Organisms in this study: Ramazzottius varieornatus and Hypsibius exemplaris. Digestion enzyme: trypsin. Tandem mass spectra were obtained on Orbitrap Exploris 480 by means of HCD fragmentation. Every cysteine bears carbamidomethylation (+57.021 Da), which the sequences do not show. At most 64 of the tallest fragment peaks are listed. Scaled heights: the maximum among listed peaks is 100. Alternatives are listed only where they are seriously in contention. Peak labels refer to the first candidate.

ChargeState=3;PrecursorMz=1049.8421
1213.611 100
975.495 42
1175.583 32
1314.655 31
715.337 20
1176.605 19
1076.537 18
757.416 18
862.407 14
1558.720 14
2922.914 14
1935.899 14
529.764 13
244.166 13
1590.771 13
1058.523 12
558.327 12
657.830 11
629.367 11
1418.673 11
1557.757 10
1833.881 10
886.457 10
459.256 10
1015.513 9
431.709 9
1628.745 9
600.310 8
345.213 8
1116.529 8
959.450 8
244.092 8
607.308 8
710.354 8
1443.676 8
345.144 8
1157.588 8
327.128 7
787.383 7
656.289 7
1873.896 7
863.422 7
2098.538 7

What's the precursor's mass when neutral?
The value is 3146.504 Da, the product of (m/z − 1.00728) and 3.

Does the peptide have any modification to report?
No, nothing to report.

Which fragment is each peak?
y2	244.166
y3	345.213
y4	459.256
y5	558.327
y6	629.367
y8	757.416
y9	886.457
y10	1015.513
y12	1213.611
y12++	607.308
y13	1314.655
y13++	657.830
y14	1443.676
y15	1557.757
y16	1628.745
b5	600.310
b6	715.337
b7	862.407
b7++	431.709
b8	975.495
b9	1076.537
b10	1175.583
b12	1418.673
b14	1590.771
b16	1833.881
b9-H2O	1058.523
b9-H2O++	529.764
b10-H2O	1157.588
b14-NH3++	787.383
b17-NH3++	959.450
int NE	244.092

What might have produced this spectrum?
NRSELDFLTVNETANETPTEEGAAVNTPK
Probability: 99%

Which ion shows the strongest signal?
m/z: 1213.611 | Ion: y12 | Description: the last 12 residues (PTEEGAAVNTPK), charge 1+

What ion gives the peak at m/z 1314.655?
m/z 1314.655 represents y13, namely the last 13 residues (TPTEEGAAVNTPK), charge 1+.

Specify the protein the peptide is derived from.
Eukaryotic translation initiation factor 3 subunit D (RvY_03176-1, A0A1D1UN05, Ramazzottius varieornatus), residues 295 to 323.

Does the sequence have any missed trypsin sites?
1: after R2.